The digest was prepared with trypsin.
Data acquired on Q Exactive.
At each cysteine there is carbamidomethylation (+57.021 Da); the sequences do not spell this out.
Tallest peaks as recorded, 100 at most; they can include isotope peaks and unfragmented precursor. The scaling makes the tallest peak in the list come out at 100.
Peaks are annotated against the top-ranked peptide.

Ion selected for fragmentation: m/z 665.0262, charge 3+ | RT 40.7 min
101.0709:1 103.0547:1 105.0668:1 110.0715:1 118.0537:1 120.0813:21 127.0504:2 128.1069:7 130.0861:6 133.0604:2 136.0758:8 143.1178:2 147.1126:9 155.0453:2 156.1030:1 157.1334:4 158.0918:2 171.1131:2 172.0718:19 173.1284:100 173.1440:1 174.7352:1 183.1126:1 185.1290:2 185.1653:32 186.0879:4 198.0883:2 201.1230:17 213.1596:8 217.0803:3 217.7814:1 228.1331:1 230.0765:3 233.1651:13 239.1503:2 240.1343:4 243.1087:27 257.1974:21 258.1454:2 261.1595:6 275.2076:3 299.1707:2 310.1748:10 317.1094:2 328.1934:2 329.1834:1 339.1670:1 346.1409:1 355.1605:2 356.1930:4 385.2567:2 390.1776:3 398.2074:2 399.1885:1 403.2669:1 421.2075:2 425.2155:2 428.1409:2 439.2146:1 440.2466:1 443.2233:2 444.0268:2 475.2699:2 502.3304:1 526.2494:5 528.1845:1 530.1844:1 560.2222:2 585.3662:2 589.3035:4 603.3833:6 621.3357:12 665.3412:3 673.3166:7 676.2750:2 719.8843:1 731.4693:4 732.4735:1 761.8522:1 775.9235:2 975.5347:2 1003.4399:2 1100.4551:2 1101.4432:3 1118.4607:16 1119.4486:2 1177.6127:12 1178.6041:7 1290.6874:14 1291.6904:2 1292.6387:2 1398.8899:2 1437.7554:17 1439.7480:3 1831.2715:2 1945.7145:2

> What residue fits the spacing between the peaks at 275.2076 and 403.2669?
Gap: 128.0593 | Match: glutamine (Q) | Residue mass: 128.0586

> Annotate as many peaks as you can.
y1 +K at 147.1126, y2 +K at 275.2076, y3 +Q at 403.2669, y4 +V at 502.3304, y5 +T at 603.3833, y6 +K at 731.4693, y8 +DE at 975.5347, y10 +SD at 1177.6127, y10(2+) at 589.3035, y11 +L at 1290.6874, y12 +F at 1437.7554, y13(2+) +I at 775.9235, b2 +SI at 201.1230, b3 +G at 258.1454, b5 +NA at 443.2233, y1-NH3 at 130.0861, y2-H2O at 257.1974, y3-H2O at 385.2567, y5-H2O at 585.3662, b2-H2O at 183.1126, b3-H2O at 240.1343, b4-NH3 at 355.1605, b5-H2O at 425.2155, a2 at 173.1284, internal IG-CO at 143.1178, internal AI-CO at 157.1334, internal NA-CO at 158.0918, internal IG at 171.1131, internal GN at 172.0718, internal AI at 185.1290, internal NA at 186.0879, internal VQ at 228.1331, internal IF-CO at 233.1651, internal GNA at 243.1087, internal IF at 261.1595, internal NAI at 299.1707, internal TVQ at 329.1834, internal IGNA at 356.1930, imm(Q) at 101.0709, imm(F) at 120.0813, y6 M+1 at 732.4735, y11 M+1 at 1291.6904

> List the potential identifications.
SIGNAIFLSDDEKTVQKK, probability 99%
Likely co-fragmented peptide: LVDNSEFSEYK [z=2] - b2 at 213.1596, y2 at 310.1748, y3 at 439.2146, y4 at 526.2494, y5 at 673.3166, y8 at 1003.4399, y9 at 1118.4607